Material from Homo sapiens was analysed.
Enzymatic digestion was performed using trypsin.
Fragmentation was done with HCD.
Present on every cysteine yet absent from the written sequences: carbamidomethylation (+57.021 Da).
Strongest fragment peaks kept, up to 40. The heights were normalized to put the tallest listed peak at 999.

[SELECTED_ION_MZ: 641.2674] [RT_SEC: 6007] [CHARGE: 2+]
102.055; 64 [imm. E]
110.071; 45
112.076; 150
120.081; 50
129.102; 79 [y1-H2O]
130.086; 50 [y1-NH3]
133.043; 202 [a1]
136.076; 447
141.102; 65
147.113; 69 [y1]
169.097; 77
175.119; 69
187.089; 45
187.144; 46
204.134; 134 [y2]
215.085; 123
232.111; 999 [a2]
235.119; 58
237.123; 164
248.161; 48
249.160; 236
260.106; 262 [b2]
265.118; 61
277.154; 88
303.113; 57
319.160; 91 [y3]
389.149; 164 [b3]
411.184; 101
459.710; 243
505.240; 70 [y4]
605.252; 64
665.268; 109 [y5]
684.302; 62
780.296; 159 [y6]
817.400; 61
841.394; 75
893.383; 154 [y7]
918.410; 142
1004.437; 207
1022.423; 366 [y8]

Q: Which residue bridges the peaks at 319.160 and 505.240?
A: The observed gap, 186.080, agrees with the residue mass of tryptophan (W), 186.079.

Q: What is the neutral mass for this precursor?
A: The expression (m/z − 1.00728) × 2 evaluates to 1280.520 Da.

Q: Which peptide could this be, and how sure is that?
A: CVELDCWDGK
Match confidence: 0.99
Other contenders: none

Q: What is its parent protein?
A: 1-phosphatidylinositol 4,5-bisphosphate phosphodiesterase beta-4 (PLCB4, Q15147), residues 356 to 365.

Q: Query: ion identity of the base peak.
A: m/z 232.111 is identified as a2, representing the first 2 residues (CV), charge 1+, minus CO.

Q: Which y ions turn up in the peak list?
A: y1, y2, y3, y4, y5, y6, y7 and y8.